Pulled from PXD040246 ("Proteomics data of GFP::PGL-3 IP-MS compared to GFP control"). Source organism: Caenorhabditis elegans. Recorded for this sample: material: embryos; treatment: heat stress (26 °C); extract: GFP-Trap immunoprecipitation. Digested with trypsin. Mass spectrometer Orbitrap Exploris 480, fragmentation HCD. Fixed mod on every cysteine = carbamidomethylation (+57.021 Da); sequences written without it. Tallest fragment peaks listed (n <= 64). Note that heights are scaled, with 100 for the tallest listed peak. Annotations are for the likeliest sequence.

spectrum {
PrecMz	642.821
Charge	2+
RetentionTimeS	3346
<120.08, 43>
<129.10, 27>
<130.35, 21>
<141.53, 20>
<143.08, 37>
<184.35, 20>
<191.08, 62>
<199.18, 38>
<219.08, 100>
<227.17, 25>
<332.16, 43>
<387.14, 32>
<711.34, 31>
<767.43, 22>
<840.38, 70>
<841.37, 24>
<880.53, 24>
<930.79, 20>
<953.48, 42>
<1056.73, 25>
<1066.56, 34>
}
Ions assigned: 711.34 y6, 840.38 y7, 953.48 y8, 1066.56 y9, 219.08 b2, 332.16 b3, 129.10 y1-H2O, 191.08 a2, 199.18 int. LL-CO, 227.17 int. LL, 120.08 immonium F
Putative peptide: SMLLEAMFNTK
Assignment confidence: 90%
Monoisotopic mass: 1283.6254 Da
Cleavages seen: 4 of 10
Protein: Exportin-2 (xpo-2, Q965V4)
Protein's organism: Caenorhabditis elegans
Observed mass: 1283.627 Da
Stretches of unproven order: S1-M2, A6-K11